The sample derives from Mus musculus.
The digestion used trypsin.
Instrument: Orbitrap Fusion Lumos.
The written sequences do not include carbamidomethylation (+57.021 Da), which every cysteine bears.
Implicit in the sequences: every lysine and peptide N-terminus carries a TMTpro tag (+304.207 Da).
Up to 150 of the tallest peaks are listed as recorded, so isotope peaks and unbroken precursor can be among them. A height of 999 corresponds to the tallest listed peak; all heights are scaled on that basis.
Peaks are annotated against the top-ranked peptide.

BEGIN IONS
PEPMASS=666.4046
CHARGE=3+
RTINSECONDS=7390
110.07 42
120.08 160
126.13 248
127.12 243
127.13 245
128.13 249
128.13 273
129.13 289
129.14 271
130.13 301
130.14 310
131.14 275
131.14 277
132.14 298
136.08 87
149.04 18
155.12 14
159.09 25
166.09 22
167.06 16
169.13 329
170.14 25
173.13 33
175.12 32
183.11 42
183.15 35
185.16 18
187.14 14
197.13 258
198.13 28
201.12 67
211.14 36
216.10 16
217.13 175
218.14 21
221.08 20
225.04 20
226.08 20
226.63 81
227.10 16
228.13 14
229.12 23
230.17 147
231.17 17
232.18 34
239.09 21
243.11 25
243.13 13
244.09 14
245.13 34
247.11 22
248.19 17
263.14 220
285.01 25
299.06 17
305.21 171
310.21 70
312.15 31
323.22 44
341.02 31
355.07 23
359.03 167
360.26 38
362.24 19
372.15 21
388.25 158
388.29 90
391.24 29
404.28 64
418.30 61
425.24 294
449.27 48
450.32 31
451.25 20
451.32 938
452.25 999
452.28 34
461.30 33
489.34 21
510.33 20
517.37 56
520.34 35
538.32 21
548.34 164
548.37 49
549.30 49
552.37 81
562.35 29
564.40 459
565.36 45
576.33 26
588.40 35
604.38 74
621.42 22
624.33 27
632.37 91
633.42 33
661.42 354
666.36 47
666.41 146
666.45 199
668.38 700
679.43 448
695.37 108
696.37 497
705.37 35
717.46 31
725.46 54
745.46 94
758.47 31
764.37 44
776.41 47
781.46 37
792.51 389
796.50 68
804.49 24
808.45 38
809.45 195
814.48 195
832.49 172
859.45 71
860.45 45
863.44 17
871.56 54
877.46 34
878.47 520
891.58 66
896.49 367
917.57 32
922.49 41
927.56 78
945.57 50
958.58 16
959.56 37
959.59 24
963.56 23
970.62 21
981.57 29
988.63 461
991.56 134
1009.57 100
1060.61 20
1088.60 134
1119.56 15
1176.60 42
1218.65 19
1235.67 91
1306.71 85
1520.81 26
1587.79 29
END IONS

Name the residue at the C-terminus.
Lysine [K].

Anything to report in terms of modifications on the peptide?
Yes, list oxidation on M1.

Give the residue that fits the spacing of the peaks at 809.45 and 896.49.
The spacing comes out at 87.04. That corresponds to serine (S), residue mass 87.03.

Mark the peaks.
- y1, 451.32
- y2, 564.40
- y3, 679.43
- y4, 792.51
- y5, 891.58
- y6, 988.63
- b1, 452.25
- b2, 549.30
- b3, 696.37
- b4, 809.45
- b5, 896.49
- b6, 1009.57
- y3-H2O, 661.42
- y4-NH3²⁺, 388.25
- y6-H2O, 970.62
- b3-CH4SO, 632.37
- b4-CH4SO, 745.46
- b5-CH4SO, 832.49
- b5-H2O, 878.47
- b6-CH4SO, 945.57
- b6-H2O, 991.56
- b7-H2O, 1088.60
- a3, 668.38
- a4, 781.46
- a6, 981.57
- int(PV-CO), 169.13
- int(IS-CO), 173.13
- int(IS-H2O), 183.11
- int(IP-CO), 183.15
- int(PV), 197.13
- int(IS), 201.12
- int(IP), 211.14
- int(PF-CO), 217.13
- int(LD), 229.12
- int(PF), 245.13
- int(IPV), 310.21
- int(PVLD), 425.24
- int(PVLDI), 538.32
- F immonium, 120.08
- whole tag, 305.21
- reporter ion, 126.13
- reporter ion, 127.12
- reporter ion, 127.13
- reporter ion, 128.13
- reporter ion, 128.13
- reporter ion, 129.13
- reporter ion, 129.14
- reporter ion, 130.13
- reporter ion, 130.14
- reporter ion, 131.14
- reporter ion, 131.14
- reporter ion, 132.14
- int(PV-CO) M+1, 170.14
- int(PV) M+1, 198.13
- int(PF-CO) M+1, 218.14

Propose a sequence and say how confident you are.
M[Oxidation]PFISIPVLDIK [0.99]
Apparently also in the isolation window: GVDEATIIDILTK (3+), giving b2 461.30, y2 552.37, b3 576.33, b4 705.37, b5 776.41, b6 877.46, b9 1218.65